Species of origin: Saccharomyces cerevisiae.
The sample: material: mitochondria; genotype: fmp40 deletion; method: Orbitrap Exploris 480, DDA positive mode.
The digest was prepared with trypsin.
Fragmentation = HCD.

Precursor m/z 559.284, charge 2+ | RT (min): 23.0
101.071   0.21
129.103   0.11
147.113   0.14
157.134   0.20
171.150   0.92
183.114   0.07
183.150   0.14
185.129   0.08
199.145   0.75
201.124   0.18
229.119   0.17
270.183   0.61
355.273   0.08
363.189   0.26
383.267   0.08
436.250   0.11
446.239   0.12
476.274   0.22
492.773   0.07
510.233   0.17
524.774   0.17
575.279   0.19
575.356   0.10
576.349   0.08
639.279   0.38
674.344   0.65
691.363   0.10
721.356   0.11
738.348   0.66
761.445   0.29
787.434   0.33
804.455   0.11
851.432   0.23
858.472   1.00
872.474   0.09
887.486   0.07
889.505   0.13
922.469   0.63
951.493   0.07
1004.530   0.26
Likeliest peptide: DAPIIEM(ox)AGGK
Confidence in the match: 60%
Competing matches: other [40%]
Observed mass: 1116.553 Da
Fragment annotation: 147.113 [y(1)]; 721.356 [y(7)]; 129.103 [y(1)-H2O]
Another precursor seems to contribute: IDQSVVISEK [z=2] - 229.119 [b(2)]; 363.189 [y(3)]; 476.274 [y(4)]; 761.445 [y(7)]; 889.505 [y(8)]; 1004.530 [y(9)]